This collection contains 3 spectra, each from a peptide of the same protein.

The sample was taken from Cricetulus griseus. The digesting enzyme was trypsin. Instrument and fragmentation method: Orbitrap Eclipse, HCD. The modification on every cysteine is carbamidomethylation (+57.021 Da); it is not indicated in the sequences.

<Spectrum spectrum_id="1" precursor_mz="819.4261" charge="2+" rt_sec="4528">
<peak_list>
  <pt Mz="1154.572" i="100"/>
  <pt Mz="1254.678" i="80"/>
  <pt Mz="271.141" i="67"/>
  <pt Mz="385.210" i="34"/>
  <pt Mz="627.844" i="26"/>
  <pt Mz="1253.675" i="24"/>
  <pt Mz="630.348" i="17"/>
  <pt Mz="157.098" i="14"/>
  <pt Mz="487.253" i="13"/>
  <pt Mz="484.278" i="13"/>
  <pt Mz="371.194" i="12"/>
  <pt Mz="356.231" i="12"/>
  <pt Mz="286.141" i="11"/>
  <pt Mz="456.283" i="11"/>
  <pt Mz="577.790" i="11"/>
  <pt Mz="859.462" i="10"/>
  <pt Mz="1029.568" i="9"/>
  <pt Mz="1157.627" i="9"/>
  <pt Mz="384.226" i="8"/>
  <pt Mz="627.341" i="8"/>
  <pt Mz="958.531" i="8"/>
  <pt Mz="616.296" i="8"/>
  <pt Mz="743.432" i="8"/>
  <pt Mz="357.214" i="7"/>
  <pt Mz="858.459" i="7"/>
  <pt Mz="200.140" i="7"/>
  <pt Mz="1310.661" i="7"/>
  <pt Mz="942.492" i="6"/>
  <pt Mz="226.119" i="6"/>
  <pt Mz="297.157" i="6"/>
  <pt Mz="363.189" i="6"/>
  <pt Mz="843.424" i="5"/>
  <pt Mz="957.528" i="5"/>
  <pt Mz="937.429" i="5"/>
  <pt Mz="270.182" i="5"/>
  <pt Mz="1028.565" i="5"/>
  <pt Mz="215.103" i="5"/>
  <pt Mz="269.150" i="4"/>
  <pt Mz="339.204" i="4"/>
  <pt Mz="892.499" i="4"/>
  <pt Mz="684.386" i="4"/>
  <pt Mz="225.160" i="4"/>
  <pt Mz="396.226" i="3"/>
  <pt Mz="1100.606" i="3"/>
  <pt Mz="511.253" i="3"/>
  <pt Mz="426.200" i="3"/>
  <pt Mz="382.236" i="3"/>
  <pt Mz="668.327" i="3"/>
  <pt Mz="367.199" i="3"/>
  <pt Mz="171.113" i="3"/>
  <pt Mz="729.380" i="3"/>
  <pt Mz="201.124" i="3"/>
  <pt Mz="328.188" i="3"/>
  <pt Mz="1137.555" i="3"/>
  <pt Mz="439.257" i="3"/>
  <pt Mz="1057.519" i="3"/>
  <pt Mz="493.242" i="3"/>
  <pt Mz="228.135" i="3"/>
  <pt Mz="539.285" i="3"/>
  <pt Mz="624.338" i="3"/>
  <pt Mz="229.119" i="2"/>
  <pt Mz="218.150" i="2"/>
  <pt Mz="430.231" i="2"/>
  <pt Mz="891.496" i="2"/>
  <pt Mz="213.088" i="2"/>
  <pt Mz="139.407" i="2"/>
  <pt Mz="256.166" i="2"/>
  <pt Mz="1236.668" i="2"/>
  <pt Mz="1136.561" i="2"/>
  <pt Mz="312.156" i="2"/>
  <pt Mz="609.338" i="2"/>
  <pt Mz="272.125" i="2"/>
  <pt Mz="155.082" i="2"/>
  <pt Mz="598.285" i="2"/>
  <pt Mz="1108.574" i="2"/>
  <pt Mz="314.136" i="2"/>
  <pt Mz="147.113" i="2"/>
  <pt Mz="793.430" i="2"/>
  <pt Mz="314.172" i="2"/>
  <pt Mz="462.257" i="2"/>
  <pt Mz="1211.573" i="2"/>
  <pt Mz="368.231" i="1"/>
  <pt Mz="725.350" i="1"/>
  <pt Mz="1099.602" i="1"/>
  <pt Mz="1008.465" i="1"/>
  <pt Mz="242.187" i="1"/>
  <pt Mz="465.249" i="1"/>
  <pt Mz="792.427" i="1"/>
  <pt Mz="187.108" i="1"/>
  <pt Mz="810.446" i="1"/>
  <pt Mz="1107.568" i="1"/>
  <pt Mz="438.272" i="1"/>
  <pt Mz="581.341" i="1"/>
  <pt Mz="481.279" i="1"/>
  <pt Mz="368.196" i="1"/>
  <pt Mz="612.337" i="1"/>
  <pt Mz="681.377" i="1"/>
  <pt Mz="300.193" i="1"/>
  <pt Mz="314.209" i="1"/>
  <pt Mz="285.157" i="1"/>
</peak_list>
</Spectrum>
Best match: VDIGVPDVNIEGPDAK - very high
Peak labels: 1154.572 = y11 | 385.210 = b4 | 487.253 = y5 | 484.278 = b5 | 286.141 = internal DIG | 456.283 = a5 | 577.790 = y11++ | 616.296 = y6 | 357.214 = a4 | 200.140 = y2-H2O | 1310.661 = y13 | 942.492 = y9 | 843.424 = y8 | 270.182 = internal IGV | 215.103 = b2 | 426.200 = internal PDVN | 668.327 = internal PDVNIE | 367.199 = b4-H2O | 729.380 = y7 | 201.124 = y2-NH3 | 328.188 = b3 | 1137.555 = y11-NH3 | 1057.519 = y10 | 539.285 = internal PDVNI | 218.150 = y2 | 430.231 = y4 | 1136.561 = y11-H2O | 312.156 = internal VPD | 598.285 = y6-H2O | 147.113 = y1 | 187.108 = a2 | 300.193 = a3
Likely interfering peptide: GVNLPGAAVDLPAVSEK [z=2] - 157.098 = b2 | 271.141 = b3 | 363.189 = y3 | 384.226 = b4 | 462.257 = y4 | 481.279 = b5 | 609.338 = b7 | 630.348 = y6 | 743.432 = y7 | 858.459 = y8 | 957.528 = y9 | 1028.565 = y10 | 1099.602 = y11 | 1253.675 = y13

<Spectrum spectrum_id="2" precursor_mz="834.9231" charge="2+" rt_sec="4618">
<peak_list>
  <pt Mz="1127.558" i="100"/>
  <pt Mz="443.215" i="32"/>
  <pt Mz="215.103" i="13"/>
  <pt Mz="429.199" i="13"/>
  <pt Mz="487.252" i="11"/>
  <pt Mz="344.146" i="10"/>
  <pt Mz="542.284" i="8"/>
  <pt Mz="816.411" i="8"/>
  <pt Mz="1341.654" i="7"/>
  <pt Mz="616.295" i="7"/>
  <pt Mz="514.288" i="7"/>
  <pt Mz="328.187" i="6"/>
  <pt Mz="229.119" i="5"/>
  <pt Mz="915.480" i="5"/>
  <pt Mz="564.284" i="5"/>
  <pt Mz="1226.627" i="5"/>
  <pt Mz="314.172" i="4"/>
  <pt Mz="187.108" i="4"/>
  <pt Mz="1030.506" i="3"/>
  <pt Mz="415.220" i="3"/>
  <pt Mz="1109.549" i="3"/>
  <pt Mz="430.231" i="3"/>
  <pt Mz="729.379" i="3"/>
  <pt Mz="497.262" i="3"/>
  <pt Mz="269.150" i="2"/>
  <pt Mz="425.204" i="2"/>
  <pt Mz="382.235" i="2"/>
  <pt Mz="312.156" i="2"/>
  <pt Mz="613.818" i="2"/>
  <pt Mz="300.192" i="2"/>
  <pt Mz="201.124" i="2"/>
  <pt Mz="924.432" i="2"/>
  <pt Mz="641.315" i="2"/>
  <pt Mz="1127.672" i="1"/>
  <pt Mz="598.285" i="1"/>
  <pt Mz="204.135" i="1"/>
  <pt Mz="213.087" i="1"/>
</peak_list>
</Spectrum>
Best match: VDIDVPDVSIEGPEGK - very high
Peak labels: 1127.558 = y11 | 443.215 = b4 | 215.103 = b2 | 487.252 = y5 | 344.146 = internal DID | 542.284 = b5 | 816.411 = y8 | 1341.654 = y13 | 616.295 = y6 | 514.288 = a5 | 328.187 = b3 | 229.119 = internal DI | 915.480 = y9 | 564.284 = y11++ | 1226.627 = y12 | 187.108 = a2 | 1030.506 = y10 | 415.220 = a4 | 1109.549 = y11-H2O | 430.231 = y4 | 729.379 = y7 | 425.204 = b4-H2O | 312.156 = internal DVP | 613.818 = y12++ | 300.192 = a3 | 201.124 = internal SI | 641.315 = internal PDVSIE | 598.285 = y6-H2O | 204.135 = y2 | 213.087 = internal PD

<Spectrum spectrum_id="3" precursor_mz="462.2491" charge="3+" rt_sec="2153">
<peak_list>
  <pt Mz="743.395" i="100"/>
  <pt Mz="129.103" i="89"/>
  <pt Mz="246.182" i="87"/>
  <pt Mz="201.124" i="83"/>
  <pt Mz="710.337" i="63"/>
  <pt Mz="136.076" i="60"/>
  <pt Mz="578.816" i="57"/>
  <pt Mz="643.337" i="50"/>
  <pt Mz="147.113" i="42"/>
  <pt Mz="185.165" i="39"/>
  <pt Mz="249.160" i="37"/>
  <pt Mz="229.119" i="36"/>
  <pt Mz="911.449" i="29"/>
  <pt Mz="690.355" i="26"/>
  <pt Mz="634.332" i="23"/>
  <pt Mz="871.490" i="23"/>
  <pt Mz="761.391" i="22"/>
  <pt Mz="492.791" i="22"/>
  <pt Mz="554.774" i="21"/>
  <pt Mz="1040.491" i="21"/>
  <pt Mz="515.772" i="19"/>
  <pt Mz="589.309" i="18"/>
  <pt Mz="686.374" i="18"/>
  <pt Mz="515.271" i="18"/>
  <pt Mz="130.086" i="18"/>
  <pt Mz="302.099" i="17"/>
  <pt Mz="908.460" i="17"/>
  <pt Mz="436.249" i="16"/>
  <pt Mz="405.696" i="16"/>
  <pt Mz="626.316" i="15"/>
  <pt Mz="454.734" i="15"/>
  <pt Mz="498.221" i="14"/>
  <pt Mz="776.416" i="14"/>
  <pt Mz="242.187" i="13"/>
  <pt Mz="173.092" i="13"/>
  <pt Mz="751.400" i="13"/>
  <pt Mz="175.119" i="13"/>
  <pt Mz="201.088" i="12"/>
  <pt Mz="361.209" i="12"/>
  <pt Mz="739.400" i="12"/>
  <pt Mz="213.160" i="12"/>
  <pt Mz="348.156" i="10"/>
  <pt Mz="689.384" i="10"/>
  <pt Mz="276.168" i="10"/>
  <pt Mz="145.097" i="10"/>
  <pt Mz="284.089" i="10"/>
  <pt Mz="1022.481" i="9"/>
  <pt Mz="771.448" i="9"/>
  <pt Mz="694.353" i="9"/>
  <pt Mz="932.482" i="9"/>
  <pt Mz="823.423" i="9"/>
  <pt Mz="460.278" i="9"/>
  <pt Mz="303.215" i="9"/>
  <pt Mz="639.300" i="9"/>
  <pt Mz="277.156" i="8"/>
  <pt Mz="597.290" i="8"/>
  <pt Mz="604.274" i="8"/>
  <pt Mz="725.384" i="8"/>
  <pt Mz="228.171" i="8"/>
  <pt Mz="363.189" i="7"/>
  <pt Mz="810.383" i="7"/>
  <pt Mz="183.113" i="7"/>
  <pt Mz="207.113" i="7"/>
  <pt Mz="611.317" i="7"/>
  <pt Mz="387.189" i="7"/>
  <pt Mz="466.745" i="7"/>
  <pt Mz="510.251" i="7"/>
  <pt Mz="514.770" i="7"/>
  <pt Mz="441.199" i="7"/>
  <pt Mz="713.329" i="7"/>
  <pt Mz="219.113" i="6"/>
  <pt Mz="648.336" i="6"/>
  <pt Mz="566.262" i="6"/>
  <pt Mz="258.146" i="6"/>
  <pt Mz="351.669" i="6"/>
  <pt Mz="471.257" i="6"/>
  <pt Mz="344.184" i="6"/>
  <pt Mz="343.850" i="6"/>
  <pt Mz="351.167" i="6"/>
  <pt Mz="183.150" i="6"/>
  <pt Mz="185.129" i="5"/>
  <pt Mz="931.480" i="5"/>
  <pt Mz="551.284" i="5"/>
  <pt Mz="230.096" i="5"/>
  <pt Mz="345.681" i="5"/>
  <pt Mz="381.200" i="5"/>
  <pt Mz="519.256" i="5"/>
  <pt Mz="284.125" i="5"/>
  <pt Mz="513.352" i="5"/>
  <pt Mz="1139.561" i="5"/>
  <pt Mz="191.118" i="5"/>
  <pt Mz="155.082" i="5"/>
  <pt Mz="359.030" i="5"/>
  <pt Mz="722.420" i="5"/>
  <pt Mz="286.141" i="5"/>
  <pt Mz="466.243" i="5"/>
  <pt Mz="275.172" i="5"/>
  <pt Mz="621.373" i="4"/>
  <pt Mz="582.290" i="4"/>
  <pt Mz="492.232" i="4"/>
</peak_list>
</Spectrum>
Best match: VEGDLKGPEVDVK - very high
Peak labels: 743.395 = y7 | 129.103 = y1-H2O | 246.182 = y2 | 201.124 = a2 | 578.816 = y11++ | 643.337 = y12++ | 147.113 = y1 | 229.119 = b2 | 634.332 = y12-H2O++ | 871.490 = y8 | 492.791 = y9++ | 686.374 = y6 | 130.086 = y1-NH3 | 302.099 = internal EGD | 436.249 = y8++ | 361.209 = y3 | 284.089 = internal EGD-H2O | 460.278 = y4 | 725.384 = y7-H2O | 228.171 = y2-H2O | 441.199 = internal PEVD | 258.146 = a3 | 344.184 = y3-NH3 | 284.125 = internal GPE | 1139.561 = b11 | 286.141 = b3
Likely interfering peptide: TTHYTPIPCGSNPLKR [z=4] - 175.119 = y1 | 303.215 = y2 | 513.352 = y4 | 604.274 = b5 | 771.448 = y7 | 931.480 = y8

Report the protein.
Neuroblast differentiation-associated protein AHNAK isoform X20 (Ahnak, A0A9J7GVT0).